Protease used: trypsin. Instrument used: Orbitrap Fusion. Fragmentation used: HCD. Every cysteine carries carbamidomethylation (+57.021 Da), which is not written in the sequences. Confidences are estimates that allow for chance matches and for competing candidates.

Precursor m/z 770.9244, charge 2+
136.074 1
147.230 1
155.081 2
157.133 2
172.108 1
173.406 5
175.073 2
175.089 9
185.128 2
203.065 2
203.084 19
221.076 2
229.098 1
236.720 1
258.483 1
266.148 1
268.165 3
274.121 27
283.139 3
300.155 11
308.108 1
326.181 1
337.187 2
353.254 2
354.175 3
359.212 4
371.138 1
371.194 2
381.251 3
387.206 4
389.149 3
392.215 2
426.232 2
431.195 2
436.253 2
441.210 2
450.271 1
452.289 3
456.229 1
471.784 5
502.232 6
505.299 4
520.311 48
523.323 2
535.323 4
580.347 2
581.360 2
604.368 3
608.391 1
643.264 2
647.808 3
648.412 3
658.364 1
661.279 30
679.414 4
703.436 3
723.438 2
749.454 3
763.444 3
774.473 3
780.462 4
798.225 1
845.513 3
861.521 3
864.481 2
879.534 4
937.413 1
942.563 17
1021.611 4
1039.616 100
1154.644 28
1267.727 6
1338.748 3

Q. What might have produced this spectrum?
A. AMALDPPAAVVLTGSK
Probability: 99%

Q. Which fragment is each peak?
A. 157.133 internal-AL-CO, 175.089 a2, 185.128 internal-AL, 203.084 b2, 266.148 internal-PPA, 274.121 b3, 300.155 internal-ALD, 337.187 internal-PPAA, 359.212 a4, 387.206 b4, 392.215 y4, 431.195 internal-MALD, 436.253 internal-PPAAV, 471.784 y10²⁺, 502.232 b5, 505.299 y5, 520.311 y11²⁺, 535.323 internal-PPAAVV, 604.368 y6, 703.436 y7, 774.473 y8, 845.513 y9, 942.563 y10, 1021.611 y11-H2O, 1039.616 y11, 1154.644 y12, 1267.727 y13

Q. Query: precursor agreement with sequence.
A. Computed m/z 770.9238, giving +0.8 ppm error.

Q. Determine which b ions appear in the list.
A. b2, b3, b4 and b5.